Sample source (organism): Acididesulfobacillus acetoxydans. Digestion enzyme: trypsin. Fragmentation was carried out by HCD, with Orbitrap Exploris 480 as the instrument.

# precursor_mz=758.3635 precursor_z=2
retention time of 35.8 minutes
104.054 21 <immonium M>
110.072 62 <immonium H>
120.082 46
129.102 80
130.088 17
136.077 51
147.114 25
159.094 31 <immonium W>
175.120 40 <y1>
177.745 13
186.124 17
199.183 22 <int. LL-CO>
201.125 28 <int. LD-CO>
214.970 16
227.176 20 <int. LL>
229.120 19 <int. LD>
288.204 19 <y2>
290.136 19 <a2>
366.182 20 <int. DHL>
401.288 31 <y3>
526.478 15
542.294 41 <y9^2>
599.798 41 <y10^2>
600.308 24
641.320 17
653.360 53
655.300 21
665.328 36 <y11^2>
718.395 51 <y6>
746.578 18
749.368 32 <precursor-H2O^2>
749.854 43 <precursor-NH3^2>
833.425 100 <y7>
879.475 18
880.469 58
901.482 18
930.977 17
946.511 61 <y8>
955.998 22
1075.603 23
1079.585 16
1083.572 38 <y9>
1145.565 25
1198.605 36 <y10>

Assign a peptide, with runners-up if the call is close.
WMDHLDAMDLLR
Match probability: 0.99
Also possible: nothing close

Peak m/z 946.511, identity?
The signal at m/z 946.511 corresponds to y8, namely the last 8 residues (LDAMDLLR), charge 1+.

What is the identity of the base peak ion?
The ion y7 gives the peak at m/z 833.425; it corresponds to the last 7 residues (DAMDLLR), charge 1+.

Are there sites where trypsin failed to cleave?
It has none.

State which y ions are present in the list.
y1, y2, y3, y6, y7, y8, y9, y10 and y11.